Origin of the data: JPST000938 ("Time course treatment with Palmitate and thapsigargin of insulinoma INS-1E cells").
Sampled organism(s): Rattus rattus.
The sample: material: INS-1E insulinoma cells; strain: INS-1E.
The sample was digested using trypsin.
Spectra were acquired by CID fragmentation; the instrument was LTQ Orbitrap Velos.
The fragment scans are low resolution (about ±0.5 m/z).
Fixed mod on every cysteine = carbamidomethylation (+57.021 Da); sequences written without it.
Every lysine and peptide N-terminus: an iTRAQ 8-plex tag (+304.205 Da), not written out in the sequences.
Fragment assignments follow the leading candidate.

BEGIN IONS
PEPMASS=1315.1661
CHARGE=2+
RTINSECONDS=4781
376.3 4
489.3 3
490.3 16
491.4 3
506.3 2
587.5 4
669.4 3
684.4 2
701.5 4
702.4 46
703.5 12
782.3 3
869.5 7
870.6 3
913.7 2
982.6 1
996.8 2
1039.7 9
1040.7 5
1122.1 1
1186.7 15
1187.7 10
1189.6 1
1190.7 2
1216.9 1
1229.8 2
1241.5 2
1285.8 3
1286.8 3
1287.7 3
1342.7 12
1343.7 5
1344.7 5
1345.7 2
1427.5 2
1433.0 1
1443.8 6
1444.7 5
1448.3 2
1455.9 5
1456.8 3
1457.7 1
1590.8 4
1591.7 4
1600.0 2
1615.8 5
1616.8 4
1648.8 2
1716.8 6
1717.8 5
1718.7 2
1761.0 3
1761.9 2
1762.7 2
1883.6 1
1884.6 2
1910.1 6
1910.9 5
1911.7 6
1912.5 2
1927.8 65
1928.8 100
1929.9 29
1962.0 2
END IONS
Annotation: y(4)+ at 506.3; y(5)+ at 669.4; y(7)+ at 869.5; y(8)+ at 982.6; y(9)+ at 1039.7; y(10)+ at 1186.7; y(11)+ at 1285.8; y(12)+ at 1342.7; y(13)+ at 1455.9; y(14)+ at 1615.8; y(15)+ at 1716.8; y(17)+ at 1927.8; b(1)+ at 376.3; b(2)+ at 490.3; b(3)+ at 587.5; b(4)+ at 702.4; b(6)+ at 913.7; b(9)+ at 1287.7; b(11)+ at 1443.8; b(12)+ at 1590.8; b(14)+ at 1761.0; y(4)-NH3+ at 489.3; y(17)-H2O+ at 1910.1; y(17)-NH3+ at 1910.9; b(4)-H2O+ at 684.4; b(2)+ isotope at 491.4; b(4)+ isotope at 703.5; y(7)+ isotope at 870.6; y(9)+ isotope at 1040.7; y(10)+ isotope at 1187.7; y(11)+ isotope at 1286.8; y(12)+ isotope at 1343.7; b(11)+ isotope at 1444.7; y(13)+ isotope at 1456.8; b(12)+ isotope at 1591.7; y(14)+ isotope at 1616.8; y(15)+ isotope at 1717.8; b(14)+ isotope at 1761.9; y(17)-NH3+ isotope at 1911.7
Top hit: ANPDPNTCLGVFGLSLYTTER
ID confidence: 99%
Theoretical neutral mass: 2628.3161 Da; Mass error: +0.6 ppm; Explained intensity: 63%; Cleavages seen: 15 of 20; Neutral mass: 2628.318 Da